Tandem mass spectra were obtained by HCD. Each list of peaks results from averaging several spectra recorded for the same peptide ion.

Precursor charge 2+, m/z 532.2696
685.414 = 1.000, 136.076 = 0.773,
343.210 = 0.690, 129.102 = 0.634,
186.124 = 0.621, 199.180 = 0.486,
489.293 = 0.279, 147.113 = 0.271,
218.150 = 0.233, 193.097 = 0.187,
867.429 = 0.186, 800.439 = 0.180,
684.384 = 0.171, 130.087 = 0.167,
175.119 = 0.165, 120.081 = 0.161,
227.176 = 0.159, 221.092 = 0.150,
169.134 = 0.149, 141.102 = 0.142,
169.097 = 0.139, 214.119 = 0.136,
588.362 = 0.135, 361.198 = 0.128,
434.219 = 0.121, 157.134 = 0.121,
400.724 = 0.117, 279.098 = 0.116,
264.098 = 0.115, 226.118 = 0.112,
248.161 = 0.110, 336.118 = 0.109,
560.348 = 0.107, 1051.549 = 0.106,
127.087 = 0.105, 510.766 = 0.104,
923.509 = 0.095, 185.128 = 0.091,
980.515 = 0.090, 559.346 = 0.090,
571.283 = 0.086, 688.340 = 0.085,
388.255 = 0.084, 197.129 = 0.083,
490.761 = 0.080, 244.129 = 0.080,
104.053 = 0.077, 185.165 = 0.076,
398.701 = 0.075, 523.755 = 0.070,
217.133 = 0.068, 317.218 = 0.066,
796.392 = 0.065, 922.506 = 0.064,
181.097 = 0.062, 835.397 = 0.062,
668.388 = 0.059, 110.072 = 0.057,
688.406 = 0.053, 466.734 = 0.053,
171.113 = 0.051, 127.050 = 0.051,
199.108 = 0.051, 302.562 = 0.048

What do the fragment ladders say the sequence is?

The precursor's neutral mass is 1062.525 Da, given m/z 532.2696 and charge 2+.

y fragments, read from the C-terminus, starting with one water and one proton (19.018):
y1 175.119: +156.101 = R
y2 361.198: +186.079 = W
y3 489.293: +128.095 = K
y4 588.362: +99.069 = V
y5 685.414: +97.052 = P
y6 800.439: +115.025 = D
Beyond the last y ion, up to the whole peptide (MH+): 263.09 = unidentified residues

Together the steps give [263.09]DPVKWR, with each open stretch written as its mass.

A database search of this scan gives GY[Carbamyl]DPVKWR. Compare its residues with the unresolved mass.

263.09 = GY[Carbamyl] (calculated 263.091)
The whole peptide comes to 1062.525 Da, against 1062.525 measured.

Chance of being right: 99%
Identified fragments:
136.08  imm. Y
175.12  y1
264.10  b2
343.21  y5++
361.20  y2
400.72  y6++
489.29  y3
523.76  prec-NH3++
588.36  y4
668.39  y5-NH3
685.41  y5
800.44  y6